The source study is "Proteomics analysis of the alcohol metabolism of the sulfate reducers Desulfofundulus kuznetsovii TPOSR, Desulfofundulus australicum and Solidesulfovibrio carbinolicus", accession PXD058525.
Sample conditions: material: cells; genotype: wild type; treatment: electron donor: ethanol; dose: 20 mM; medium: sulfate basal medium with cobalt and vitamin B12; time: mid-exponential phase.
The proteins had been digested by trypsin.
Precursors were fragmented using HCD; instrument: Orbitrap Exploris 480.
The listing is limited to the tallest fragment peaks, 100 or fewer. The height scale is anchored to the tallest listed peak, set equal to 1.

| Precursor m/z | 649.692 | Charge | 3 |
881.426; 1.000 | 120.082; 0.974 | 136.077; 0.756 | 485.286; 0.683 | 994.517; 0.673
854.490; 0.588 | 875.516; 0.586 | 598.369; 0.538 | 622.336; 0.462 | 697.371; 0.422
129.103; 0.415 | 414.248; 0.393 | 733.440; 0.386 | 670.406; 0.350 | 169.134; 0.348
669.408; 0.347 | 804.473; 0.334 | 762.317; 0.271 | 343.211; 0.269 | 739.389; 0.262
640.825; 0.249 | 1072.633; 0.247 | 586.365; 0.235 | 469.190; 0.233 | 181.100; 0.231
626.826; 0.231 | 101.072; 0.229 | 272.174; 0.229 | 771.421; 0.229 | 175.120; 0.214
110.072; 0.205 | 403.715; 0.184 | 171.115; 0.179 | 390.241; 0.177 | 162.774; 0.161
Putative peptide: MEHALLDALVGQALAAAPR
Confidence: high, 99%
Modified residues: none | Calculated mass: 1946.0408 Da | Explained intensity: 42% | Bonds covered: 11 of 18 | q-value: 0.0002 | From protein: Twitching motility protein (C3Y92_17085, A0A4V0YR78) | Protein positions: 1-19
Peak assignments: {"881.43": "b8+", "485.29": "y5+", "994.52": "b9+", "854.49": "y9+", "598.37": "y6+", "414.25": "y4+", "669.41": "y7+", "343.21": "y3+", "469.19": "b4+", "101.07": "immonium Q", "272.17": "y2+", "175.12": "y1+", "110.07": "immonium H"}
Likely also present: VSETETDLPVAAFNLLAR (3+), giving y6+ 733.44, b7+ 762.32, y7+ 804.47, y8+ 875.52